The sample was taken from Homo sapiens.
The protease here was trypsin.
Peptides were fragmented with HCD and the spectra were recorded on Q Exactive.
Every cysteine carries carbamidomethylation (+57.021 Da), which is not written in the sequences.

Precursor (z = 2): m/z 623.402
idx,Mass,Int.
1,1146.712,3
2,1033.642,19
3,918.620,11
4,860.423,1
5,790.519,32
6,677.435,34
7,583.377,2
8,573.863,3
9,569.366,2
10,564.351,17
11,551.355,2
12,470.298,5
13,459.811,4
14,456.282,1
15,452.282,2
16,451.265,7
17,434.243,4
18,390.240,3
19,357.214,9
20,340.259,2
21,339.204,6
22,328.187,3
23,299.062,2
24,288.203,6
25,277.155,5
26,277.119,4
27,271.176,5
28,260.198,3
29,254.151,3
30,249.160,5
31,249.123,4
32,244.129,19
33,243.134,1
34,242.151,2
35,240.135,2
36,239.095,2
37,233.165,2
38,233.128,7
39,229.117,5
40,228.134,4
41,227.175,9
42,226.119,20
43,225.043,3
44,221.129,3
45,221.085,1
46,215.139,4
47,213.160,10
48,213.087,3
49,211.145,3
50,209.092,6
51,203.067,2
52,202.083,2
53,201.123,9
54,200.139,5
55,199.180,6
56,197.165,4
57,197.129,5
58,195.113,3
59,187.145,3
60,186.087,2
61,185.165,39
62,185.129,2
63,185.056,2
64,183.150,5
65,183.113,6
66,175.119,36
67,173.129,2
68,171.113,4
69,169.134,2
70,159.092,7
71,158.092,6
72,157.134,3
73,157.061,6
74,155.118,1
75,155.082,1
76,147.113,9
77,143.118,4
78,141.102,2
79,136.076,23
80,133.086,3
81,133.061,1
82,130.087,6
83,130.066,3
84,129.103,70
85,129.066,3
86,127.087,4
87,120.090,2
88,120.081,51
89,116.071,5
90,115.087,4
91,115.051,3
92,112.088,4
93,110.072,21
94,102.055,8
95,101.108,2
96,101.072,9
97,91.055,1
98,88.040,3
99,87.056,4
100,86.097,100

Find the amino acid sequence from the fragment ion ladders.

The precursor m/z of 623.402 at charge 2+ translates to a neutral mass of 1244.789 Da.

y series read C-terminus first; origin at water plus a proton (19.018):
y1 175.119: +156.101 = R
y2 288.203: +113.084 = L/I
y3 451.265: +163.062 = Y
y4 564.351: +113.086 = L/I
y5 677.435: +113.084 = L/I
y6 790.519: +113.084 = L/I
y7 918.620: +128.101 = K
y8 1033.642: +115.022 = D
The gap from the last y ion to the whole peptide (MH+) is 212.15, which corresponds to maybe L/I + V; order not shown

b series, reading in from the N-terminus, initial value a proton (1.007):
b2 213.160: +212.153 = maybe L/I + V; order not shown
b3 328.187: +115.027 = D
b4 456.282: +128.095 = K
b5 569.366: +113.084 = L/I

Putting the steps together: (212.153 Da)DKLLLYLR. This is not a full sequence. Any L could be I.

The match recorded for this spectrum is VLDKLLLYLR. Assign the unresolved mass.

VL weighs 212.152, for the gap of 212.153.
The whole peptide comes to 1244.786 Da, against 1244.789 measured.

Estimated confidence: 99%
Annotation:
86.097 → imm(L/I)
88.040 → imm(D)
101.108 → imm(K)
112.088 → imm(R-17)
136.076 → imm(Y)
158.092 → y1-17
175.119 → y1
185.165 → a2
199.180 → int(LL-28)
201.123 → int(LD-28)
213.160 → b2
227.175 → int(LL)
229.117 → int(LD)
244.129 → int(DK)
249.160 → int(LY-28)
271.176 → y2-17
277.155 → int(LY)
288.203 → y2
328.187 → b3
340.259 → int(LLL)
357.214 → int(LDK)
390.240 → int(LLY)
434.243 → y3-17
451.265 → y3
456.282 → b4
459.811 → y7^2
470.298 → int(LDKL)
551.355 → b5-18
564.351 → y4
569.366 → b5
573.863 → y9^2
677.435 → y5
790.519 → y6
918.620 → y7
1033.642 → y8